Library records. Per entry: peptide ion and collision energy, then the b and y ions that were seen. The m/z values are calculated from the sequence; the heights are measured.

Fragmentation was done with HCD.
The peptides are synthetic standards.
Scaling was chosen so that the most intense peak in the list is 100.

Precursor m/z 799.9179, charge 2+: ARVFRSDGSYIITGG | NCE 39
133.061	10	y2
228.146	11	b2
234.108	32	y3
416.725	100	b7^2
445.236	5	b8^2
474.282	5	b4
488.752	34	b9^2
570.283	94	b10^2
626.825	65	b11^2
630.383	4	b5
683.367	15	b12^2
832.442	5	b7
1139.559	8	b10
1252.643	5	b11

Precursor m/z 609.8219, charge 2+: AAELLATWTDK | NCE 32
143.081	59	b2
147.113	5	y1
262.140	12	y2
272.124	74	b3
325.661	1	y5^2
361.179	1	y6^2
363.187	26	y3
385.208	29	b4
417.721	2	y7^2
474.263	1	y8^2
498.292	6	b5
549.267	25	y4
569.329	2	b6
574.303	1	y10^2
650.314	43	y5
721.352	100	y6
834.436	82	y7
947.520	36	y8
1076.562	18	y9
1147.599	2	y10

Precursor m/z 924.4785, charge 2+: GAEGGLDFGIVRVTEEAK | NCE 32
129.066	24	b2
147.113	42	y1
218.150	97	y2
258.108	14	b3
315.130	12	b4
347.193	32	y3
372.151	17	b5
476.235	22	y4
485.235	19	b6
577.283	21	y5
586.807	3	b12^2
600.262	32	b7
624.851	55	y11^2
682.364	18	y12^2
738.906	18	y13^2
747.331	13	b8
751.386	3	b15^2
767.417	25	y14^2
795.928	100	y15^2
815.907	4	b16^2
832.452	29	y7
851.426	26	b17^2
860.449	64	y16^2
895.968	11	y17^2
917.436	9	b10
931.521	39	y8
1044.605	19	y9
1101.626	78	y10
1172.606	13	b12
1248.695	97	y11
1271.674	10	b13
1363.722	65	y12
1372.722	11	b14
1476.806	9	y13
1501.765	15	b15
1533.827	8	y14
1590.849	12	y15
1630.807	19	b16
1701.844	9	b17

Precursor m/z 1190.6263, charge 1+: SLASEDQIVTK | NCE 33
147.113	10	y1
201.123	29	b2
248.160	35	y2
272.160	30	b3
347.229	40	y3
359.193	15	b4
460.313	46	y4
488.235	28	b5
588.372	52	y5
603.262	53	b6
703.398	29	y6
731.321	100	b7
832.441	12	y7
844.405	73	b8
919.473	20	y8
943.473	18	b9
990.510	16	y9
1044.521	6	b10

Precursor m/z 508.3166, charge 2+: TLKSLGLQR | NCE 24
175.119	9	y1
215.139	18	b2
303.178	1	y2
343.234	5	b3
401.251	100	y7^2
416.262	1	y3
457.793	9	y8^2
473.283	24	y4
543.350	6	b5
586.367	18	y5
673.399	77	y6
801.494	49	y7
841.514	1	b8

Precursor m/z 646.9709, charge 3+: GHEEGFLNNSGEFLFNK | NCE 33
147.113	32	y1
195.088	34	b2
261.156	52	y2
261.158	52	y4^2
324.130	17	b3
385.677	4	b7^2
408.224	57	y3
453.173	12	b4
499.720	6	b9^2
510.194	19	b5
521.308	28	y4
543.236	7	b10^2
657.263	100	b6
668.377	37	y5
770.347	40	b7
797.419	11	y6
854.441	58	y7
884.390	23	b8
941.473	26	y8
998.433	5	b9
1055.516	11	y9
1169.559	5	y10

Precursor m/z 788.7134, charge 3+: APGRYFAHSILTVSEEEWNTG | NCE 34
169.097	33	b2
177.087	30	y2
226.119	11	b3
291.130	10	y3
450.727	43	b8^2
494.243	100	b9^2
550.785	49	b10^2
607.327	42	b11^2
657.851	35	b12^2
707.385	16	b13^2
750.902	12	b14^2
763.389	35	b7
815.423	11	b15^2
879.944	20	b16^2
900.448	26	b8
944.465	29	b17^2
1037.505	10	b18^2
1100.564	14	b10
1213.648	17	b11

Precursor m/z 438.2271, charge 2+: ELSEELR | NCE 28
175.119	13	y1
243.134	7	b2
273.648	1	y4^2
288.203	27	y2
317.164	15	y5^2
330.166	1	b3
373.706	1	y6^2
417.246	44	y3
459.209	1	b4
546.288	26	y4
633.320	100	y5
746.404	3	y6

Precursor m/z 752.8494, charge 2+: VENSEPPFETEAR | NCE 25
175.119	1	y1
229.118	7	b2
246.156	1	y2
343.161	6	b3
425.209	1	y7^2
430.193	5	b4
473.735	33	y8^2
476.246	2	y4
559.236	11	b5
605.289	1	y5
638.794	1	y11^2
656.289	1	b6
703.315	1	y12^2
849.410	6	y7
946.463	100	y8
1075.505	6	y9
1162.537	4	y10
1276.580	5	y11

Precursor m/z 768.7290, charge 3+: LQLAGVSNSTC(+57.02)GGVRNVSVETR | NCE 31
175.119	6	y1
242.150	73	b2
276.167	14	y2
355.234	22	b3
426.271	3	b4
667.336	4	y12^2
717.860	6	y13^2
761.376	8	y14^2
818.397	11	y15^2
861.913	62	y16^2
911.447	22	y17^2
939.958	87	y18^2
975.477	85	y19^2
1032.019	100	y20^2

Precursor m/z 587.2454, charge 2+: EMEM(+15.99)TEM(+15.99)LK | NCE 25
147.113	38	y1
260.197	24	y2
261.090	20	b2
390.133	3	b3
392.683	16	y6^2
407.232	28	y3
457.204	45	y7^2
522.724	24	y8^2
536.275	45	y4
637.323	100	y5
784.358	60	y6
913.401	85	y7